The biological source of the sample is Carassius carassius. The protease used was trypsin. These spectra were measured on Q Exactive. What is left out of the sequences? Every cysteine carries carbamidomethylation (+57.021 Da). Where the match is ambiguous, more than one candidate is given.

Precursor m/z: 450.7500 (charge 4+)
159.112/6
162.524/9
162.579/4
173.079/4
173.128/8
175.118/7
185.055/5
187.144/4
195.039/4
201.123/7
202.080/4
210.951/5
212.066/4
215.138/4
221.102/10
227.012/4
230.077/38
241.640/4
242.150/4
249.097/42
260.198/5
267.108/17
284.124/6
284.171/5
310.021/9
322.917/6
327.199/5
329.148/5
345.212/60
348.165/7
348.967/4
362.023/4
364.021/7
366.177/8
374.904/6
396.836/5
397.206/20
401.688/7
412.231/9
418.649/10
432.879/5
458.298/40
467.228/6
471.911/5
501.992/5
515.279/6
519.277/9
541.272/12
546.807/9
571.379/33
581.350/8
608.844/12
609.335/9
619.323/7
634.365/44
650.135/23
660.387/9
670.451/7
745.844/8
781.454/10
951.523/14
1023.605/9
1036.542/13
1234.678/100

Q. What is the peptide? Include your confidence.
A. EHVTVPLRDVLEQHK (almost certain, 99%)

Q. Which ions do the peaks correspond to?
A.
- b2-18, 249.097
- b2, 267.108
- y2, 284.171
- b3-18, 348.165
- b3, 366.177
- y3, 412.231
- b4, 467.228
- b9-18^2+, 515.279
- y4, 541.272
- y10-18^2+, 608.844
- y10-17^2+, 609.335
- y10, 1234.678
Probable co-eluting peptide: DNVLLPTK, charge 2, m/z 450.26; its peaks: b2 230.077, y3 345.212, y4 458.298, y5 571.379, y6 670.451